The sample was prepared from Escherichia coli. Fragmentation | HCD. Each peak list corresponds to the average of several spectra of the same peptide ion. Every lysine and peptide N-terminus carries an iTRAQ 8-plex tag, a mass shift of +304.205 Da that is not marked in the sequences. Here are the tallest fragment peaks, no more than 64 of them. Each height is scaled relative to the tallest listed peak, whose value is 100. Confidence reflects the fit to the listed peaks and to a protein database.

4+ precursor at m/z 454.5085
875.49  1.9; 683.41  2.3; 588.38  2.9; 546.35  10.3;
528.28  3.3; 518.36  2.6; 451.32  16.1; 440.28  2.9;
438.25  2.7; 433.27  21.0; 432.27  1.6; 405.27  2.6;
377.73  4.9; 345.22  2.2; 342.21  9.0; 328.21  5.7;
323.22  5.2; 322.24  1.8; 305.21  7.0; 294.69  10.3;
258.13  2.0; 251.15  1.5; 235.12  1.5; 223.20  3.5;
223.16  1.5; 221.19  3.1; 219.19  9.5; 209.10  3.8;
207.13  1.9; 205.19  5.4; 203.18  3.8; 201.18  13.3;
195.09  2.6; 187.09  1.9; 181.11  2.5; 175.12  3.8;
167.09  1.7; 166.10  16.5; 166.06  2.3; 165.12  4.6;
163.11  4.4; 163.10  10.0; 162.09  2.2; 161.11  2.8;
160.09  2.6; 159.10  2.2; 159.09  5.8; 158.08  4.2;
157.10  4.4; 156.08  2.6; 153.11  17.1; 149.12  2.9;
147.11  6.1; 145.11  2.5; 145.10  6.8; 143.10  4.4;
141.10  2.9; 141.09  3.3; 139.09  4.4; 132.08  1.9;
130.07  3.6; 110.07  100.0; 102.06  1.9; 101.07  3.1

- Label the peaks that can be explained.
  imm(Q): 101.07
imm(H): 110.07
imm(W): 159.09
int. HA-CO: 181.11
int. HA: 209.10
int. LH-CO: 223.16
int. LH: 251.15
int. AW: 258.13
y2++: 294.69
intact tag: 305.21
b3++: 342.21
y3++: 345.22
b4++: 377.73
a1: 405.27
b1: 433.27
y5++: 438.25
y1: 451.32
a2: 518.36
b6++: 528.28
b2: 546.35
y2: 588.38
b3: 683.41
y5: 875.49

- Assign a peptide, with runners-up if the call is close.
  #1 QLHAWN[+0.9840]ATHK (99%)